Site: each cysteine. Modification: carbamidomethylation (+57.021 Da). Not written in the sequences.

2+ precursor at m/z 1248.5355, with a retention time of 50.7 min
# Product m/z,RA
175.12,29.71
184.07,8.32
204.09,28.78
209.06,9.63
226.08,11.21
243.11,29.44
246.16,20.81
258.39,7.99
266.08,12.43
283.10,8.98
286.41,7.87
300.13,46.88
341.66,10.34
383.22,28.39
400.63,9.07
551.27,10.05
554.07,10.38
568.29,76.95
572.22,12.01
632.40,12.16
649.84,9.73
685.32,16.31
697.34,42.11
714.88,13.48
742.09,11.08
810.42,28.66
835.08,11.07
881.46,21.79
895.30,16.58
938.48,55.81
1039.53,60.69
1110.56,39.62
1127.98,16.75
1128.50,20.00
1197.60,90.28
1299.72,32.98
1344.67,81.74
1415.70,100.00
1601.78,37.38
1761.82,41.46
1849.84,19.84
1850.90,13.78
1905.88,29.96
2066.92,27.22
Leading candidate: NQGMCGSCWAFSATGALEGQHAR
Chance of being right: 0.99
Error: +1.4 ppm
Matched intensity: 74%
Residues the ladder does not order: N1-Q2, M4-C5, G6-S7, G19-Q20
Peak annotations: y1 175.12; b2-NH3 226.08; b2 243.11; y2 246.16; b3-NH3 283.10; b3 300.13; y3 383.22; y5-NH3 551.27; y5 568.29; y6 697.34; y7 810.42; y8 881.46; b8 895.30; y9 938.48; y10 1039.53; y11 1110.56; y12 1197.60; y13 1344.67; y14 1415.70; y15 1601.78; y16 1761.82; y18 1905.88

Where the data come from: The proteins were cleaved with trypsin. Spectra were acquired by HCD fragmentation.